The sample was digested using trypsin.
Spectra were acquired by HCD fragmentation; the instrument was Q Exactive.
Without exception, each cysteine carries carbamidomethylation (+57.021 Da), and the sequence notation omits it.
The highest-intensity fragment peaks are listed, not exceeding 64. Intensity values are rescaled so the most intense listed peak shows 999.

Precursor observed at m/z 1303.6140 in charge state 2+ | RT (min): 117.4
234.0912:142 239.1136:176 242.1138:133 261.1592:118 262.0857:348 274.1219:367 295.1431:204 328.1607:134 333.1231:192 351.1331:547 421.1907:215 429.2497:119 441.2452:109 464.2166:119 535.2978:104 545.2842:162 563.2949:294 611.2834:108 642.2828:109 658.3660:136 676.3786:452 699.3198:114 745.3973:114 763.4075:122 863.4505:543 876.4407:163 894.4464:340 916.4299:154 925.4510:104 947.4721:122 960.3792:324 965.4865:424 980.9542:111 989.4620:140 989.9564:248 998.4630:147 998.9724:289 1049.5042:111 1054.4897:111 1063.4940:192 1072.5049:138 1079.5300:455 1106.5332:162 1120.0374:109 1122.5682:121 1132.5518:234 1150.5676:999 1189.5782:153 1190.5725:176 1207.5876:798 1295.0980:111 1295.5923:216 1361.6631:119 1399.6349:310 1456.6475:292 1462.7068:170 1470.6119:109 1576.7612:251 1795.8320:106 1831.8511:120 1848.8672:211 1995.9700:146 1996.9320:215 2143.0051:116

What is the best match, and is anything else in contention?
HTGPGILSMANAGPGTNGSQFFLCTA - very strong

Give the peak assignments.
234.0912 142 internal CT-CO
239.1136 176 b2+
242.1138 133 unassigned
261.1592 118 internal FL
262.0857 348 internal CT
274.1219 367 internal LC
295.1431 204 internal FF
328.1607 134 unassigned
333.1231 192 y3-H2O+
351.1331 547 y3+
421.1907 215 internal FLC
429.2497 119 unassigned
441.2452 109 unassigned
464.2166 119 y4+
535.2978 104 a6+
545.2842 162 b6-H2O+
563.2949 294 b6+
611.2834 108 y5+
642.2828 109 unassigned
658.3660 136 b7-H2O+
676.3786 452 b7+
699.3198 114 unassigned
745.3973 114 b8-H2O+
763.4075 122 b8+
863.4505 543 unassigned
876.4407 163 b9-H2O+
894.4464 340 b9+
916.4299 154 b20-NH3++
925.4510 104 unassigned
947.4721 122 b10-H2O+
960.3792 324 unassigned
965.4865 424 b10+
980.9542 111 unassigned
989.4620 140 b21-H2O++
989.9564 248 b21-NH3++
998.4630 147 b21++
998.9724 289 b21++ isotope
1049.5042 111 unassigned
1054.4897 111 unassigned
1063.4940 192 b22-NH3++
1072.5049 138 unassigned
1079.5300 455 b11+
1106.5332 162 unassigned
1120.0374 109 b23-NH3++
1122.5682 121 a12+
1132.5518 234 b12-H2O+
1150.5676 999 b12+
1189.5782 153 b13-H2O+
1190.5725 176 b13-NH3+
1207.5876 798 b13+
1295.0980 111 parent-NH3++
1295.5923 216 parent-NH3++ isotope
1361.6631 119 b15+
1399.6349 310 y13+
1456.6475 292 y14+
1462.7068 170 b16+
1470.6119 109 unassigned
1576.7612 251 b17+
1795.8320 106 unassigned
1831.8511 120 b20-NH3+
1848.8672 211 b20+
1995.9700 146 unassigned
1996.9320 215 unassigned
2143.0051 116 b22+